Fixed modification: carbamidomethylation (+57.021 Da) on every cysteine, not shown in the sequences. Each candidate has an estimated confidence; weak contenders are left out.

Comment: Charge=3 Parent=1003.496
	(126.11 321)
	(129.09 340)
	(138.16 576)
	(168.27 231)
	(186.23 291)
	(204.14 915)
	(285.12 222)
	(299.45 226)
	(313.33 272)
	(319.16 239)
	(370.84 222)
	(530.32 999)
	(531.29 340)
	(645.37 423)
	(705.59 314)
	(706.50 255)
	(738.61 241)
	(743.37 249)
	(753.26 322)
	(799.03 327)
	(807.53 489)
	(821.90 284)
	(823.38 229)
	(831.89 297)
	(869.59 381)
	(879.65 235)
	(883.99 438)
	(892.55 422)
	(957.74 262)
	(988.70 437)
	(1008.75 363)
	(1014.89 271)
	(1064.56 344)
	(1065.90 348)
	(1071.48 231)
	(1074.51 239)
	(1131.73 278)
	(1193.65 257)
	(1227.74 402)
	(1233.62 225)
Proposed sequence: KLVGVQIMQAGTPSSNGFEGSLYNPNDGK - 90%
PTMs: none; Formula: C130H206N36O44S; Bond coverage: 8 of 28; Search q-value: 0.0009; Observed mass: 3007.466 Da; Residues whose order the peaks leave open: K1-I7, Q9-F18, G20-L22, Y23-N24, P25-N26, G28-K29
Labelled peaks: 204.14 -> y2, 319.16 -> y3, 530.32 -> y5, 807.53 -> y7, 1064.56 -> y10, 1193.65 -> y11, 738.61 -> b7, 869.59 -> b8, 129.09 -> y1-H2O, 186.23 -> y2-H2O, 313.33 -> a3 or b6^2+, 531.29 -> y5 isotope

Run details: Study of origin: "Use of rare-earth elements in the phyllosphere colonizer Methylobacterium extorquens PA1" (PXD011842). The sample is from Methylorubrum extorquens PA1. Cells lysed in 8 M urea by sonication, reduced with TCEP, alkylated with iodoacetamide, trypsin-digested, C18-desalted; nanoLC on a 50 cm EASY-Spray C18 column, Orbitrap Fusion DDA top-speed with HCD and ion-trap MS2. The sample: strain: PA1; material: bacterial cells; setting: in planta (Arabidopsis thaliana phyllosphere). Cleavage enzyme: trypsin. Run on Orbitrap Fusion, fragmented with HCD. Expect fragment mass errors of up to 0.5 m/z.